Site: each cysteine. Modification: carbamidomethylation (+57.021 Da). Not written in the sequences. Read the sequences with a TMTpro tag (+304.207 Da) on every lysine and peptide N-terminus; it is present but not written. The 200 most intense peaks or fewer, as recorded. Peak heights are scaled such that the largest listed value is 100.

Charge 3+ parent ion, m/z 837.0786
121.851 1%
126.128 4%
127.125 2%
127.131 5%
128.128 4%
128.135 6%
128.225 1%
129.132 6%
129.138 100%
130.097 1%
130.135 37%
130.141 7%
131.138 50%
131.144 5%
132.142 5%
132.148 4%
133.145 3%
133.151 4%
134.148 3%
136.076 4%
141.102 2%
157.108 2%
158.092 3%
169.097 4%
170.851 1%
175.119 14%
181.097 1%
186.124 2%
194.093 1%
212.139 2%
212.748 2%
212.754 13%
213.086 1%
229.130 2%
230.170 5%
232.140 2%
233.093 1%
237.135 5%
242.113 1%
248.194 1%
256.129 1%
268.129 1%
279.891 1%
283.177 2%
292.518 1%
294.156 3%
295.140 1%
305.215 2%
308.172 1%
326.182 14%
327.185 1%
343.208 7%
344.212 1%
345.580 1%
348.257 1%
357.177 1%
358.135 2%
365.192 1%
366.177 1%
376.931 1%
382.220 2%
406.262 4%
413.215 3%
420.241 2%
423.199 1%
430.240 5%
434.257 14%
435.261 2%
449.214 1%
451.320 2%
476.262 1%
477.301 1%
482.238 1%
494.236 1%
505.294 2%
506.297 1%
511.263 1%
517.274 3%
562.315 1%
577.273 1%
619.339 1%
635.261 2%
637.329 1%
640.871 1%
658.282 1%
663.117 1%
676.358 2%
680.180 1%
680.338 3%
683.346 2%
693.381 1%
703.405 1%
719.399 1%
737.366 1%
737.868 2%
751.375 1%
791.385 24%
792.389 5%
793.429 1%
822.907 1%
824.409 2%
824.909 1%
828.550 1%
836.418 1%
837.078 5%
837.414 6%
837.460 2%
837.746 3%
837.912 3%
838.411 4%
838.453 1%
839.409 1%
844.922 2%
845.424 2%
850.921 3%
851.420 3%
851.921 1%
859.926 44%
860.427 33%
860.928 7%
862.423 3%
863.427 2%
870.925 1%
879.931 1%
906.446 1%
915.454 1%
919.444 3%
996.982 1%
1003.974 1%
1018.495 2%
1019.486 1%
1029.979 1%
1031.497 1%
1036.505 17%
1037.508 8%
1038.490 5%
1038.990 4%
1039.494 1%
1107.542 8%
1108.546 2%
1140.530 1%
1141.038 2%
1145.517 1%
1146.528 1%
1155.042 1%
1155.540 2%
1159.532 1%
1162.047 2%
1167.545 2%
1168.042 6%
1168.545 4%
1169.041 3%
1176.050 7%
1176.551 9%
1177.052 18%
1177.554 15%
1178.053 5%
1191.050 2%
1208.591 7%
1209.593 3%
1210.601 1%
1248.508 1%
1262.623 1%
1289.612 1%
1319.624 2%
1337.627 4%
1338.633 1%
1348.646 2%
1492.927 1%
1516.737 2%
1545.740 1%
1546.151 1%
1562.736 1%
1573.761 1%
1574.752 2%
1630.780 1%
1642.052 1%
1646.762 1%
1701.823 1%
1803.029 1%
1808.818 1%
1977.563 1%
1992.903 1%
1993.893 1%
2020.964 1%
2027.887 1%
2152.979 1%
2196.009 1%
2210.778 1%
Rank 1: EAGGGDAGPRETAPTSAYSSPAR (0.99)
Mods: only the fixed ones
Theoretical neutral mass: 2508.2165 Da
Explained intensity: 74%
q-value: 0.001
Peak annotations: 129.138 (reporter ion) | 131.138 (reporter ion) | 859.926 (y17^2+) | 130.135 (reporter ion) | 860.427 (y17^2+ isotope) | 791.385 (b6) | 1036.505 (y10) | 175.119 (y1) | 434.257 (b1) | 326.182 (y3-17) | 1037.508 (y10 isotope) | 1107.542 (y11) | 130.141 (reporter ion) | 860.928 (y17^2+ 2nd isotope) | 343.208 (y3) | 1208.591 (y12) | 128.135 (reporter ion) | 129.132 (reporter ion) | 837.414 (precursor^3+ isotope) | 132.142 (reporter ion) | 127.131 (reporter ion) | 792.389 (b6 isotope) | 1038.490 (y22^2+) | 430.240 (y4) | 131.144 (reporter ion) | 837.078 (precursor^3+) | 126.128 (reporter ion) | 169.097 (AP internal) | 1337.627 (y13) | 133.151 (reporter ion) | 132.148 (reporter ion) | 128.128 (reporter ion) | 406.262 (a1) | 1038.990 (y22^2+ isotope) | 136.076 (Imm-Y) | 850.921 (y17-18^2+) | 134.148 (reporter ion) | 919.444 (b8) | 837.746 (precursor^3+ 2nd isotope) | 680.338 (y6) | 862.423 (b7) | 851.420 (y17-18^2+ isotope) | 133.145 (reporter ion) | 158.092 (y1-17) | 517.274 (y5) | 413.215 (y4-17) | 1209.593 (y12 isotope) | 1108.546 (y11 isotope) | 505.294 (b2) | 157.108 (y1-18) | 824.409 (y16^2+) | 127.125 (reporter ion) | 141.102 (AP-28 internal) | 305.215 (tag ion) | 382.220 (AGPR internal) | 676.358 (b5) | 1574.752 (y15-17 isotope) | 1018.495 (y10-18) | 435.261 (b1 isotope) | 229.130 (y2-17) | 1319.624 (y13-18) | 863.427 (b7 isotope) | 737.868 (b13^2+ isotope) | 737.366 (b13^2+) | 870.925 (b16-18^2+) | 1573.761 (y15-17) | 1039.494 (y22^2+ 2nd isotope) | 751.375 (y7) | 851.921 (y17-18^2+ 2nd isotope) | 327.185 (y3-17 isotope) | 1338.633 (y13 isotope) | 357.177 (APTS internal) | 879.931 (b16^2+) | 1630.780 (y16-17) | 344.212 (y3 isotope) | 915.454 (b17^2+) | 1701.823 (y17-17) | 1210.601 (y12 2nd isotope) | 906.446 (b17-18^2+) | 562.315 (b3) | 996.982 (b18^2+) | 619.339 (b4) | 256.129 (SPA internal) | 1031.497 (b19-18^2+) | 1029.979 (y22-17^2+) | 477.301 (a2) | 506.297 (b2 isotope) | 824.909 (y16^2+ isotope)

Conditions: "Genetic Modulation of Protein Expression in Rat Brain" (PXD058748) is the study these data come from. The analysed material came from Rattus norvegicus. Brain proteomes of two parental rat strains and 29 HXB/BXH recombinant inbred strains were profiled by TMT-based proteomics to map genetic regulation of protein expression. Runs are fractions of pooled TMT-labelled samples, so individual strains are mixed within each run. Conditions of this sample: material: whole brain. The sample was digested using trypsin. Instrument: Orbitrap Fusion, HCD.